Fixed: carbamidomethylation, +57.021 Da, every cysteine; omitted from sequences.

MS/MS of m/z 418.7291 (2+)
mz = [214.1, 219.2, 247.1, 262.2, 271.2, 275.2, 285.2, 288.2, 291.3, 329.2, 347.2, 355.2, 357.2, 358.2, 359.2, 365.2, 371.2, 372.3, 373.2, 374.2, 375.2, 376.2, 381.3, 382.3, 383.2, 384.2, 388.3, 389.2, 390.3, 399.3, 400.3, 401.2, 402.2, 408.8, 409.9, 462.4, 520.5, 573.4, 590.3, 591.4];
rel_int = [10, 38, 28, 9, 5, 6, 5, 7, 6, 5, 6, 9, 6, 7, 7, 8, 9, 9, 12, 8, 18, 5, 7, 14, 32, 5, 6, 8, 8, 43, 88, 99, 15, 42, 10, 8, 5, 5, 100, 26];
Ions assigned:
a2: 219.2
b2: 247.1
y3-H2O: 329.2
b3-H2O: 357.2
b3-NH3: 358.2
b3: 375.2
b3 isotope: 376.2
y5: 590.3
y5 isotope: 591.4
Best candidate: FVQDLSK, 0.60
Neutral mass: 835.444 Da

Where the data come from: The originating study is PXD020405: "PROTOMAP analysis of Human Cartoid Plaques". The specimen is from Homo sapiens. The sample: material: carotid atherosclerotic plaque tissue; clinical group: carotid atherosclerosis; method: SDS-PAGE in-gel tryptic digest, label-free LC-MS/MS; fraction: gel band 10. Cleavage enzyme: trypsin. MS/MS fragmentation: CID. MS2 resolution: low (0.5 m/z tolerance).